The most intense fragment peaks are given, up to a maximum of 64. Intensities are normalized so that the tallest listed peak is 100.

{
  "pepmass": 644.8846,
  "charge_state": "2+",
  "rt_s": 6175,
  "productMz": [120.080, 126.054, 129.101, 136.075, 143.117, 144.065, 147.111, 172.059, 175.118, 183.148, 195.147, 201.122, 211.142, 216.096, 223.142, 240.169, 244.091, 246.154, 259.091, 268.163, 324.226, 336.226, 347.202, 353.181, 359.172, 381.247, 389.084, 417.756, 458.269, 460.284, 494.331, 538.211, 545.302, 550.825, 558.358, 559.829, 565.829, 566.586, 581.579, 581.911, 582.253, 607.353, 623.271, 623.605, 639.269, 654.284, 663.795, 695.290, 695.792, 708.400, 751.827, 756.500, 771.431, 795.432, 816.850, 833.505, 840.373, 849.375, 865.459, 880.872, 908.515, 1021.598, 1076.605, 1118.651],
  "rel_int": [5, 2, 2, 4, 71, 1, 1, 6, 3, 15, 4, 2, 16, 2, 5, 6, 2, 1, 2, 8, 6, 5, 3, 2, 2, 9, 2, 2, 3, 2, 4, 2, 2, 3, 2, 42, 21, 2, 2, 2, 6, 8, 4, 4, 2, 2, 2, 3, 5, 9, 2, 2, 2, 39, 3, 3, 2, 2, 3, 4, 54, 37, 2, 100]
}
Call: [+57.0215]-IPILSTFLTAR
Estimated probability: 85%
Lower-ranked matches: -
PTMs: carbamidomethylation on the N-terminus; Elemental formula: C60H101N15O16; Calculated monoisotopic mass: 1287.7551 Da; Bond coverage: 10 of 10; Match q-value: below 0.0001; Source protein: Neurochondrin (NCDN, Q9UBB6); Observed mass: 1287.755 Da; Stretches of unproven order: none
Interpreted peaks: 175.118 = y1 +R; 246.154 = y2 +A; 347.202 = y3 +T; 460.284 = y4 +L; 607.353 = y5 +F; 708.400 = y6 +T; 795.432 = y7 +S; 908.515 = y8 +L; 1021.598 = y9 +I; 1118.651 = y10 +P; 559.829 = y10^2+; 268.163 = b2 +[+57.0215]-IP; 381.247 = b3 +I; 494.331 = b4 +L; 550.825 = y10-H2O^2+; 143.117 = a1; 240.169 = a2; 183.148 = internal-PI-CO; 201.122 = internal-LS; 211.142 = internal-PI; 324.226 = internal-PIL; 120.080 = F immonium

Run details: Origin (species): Homo sapiens. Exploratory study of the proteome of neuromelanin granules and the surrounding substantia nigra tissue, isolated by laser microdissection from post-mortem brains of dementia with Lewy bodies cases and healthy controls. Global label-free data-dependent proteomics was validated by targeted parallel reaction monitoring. Proteins were digested with trypsin. The measurements used Orbitrap Fusion Lumos as the mass spectrometer and HCD for fragmentation.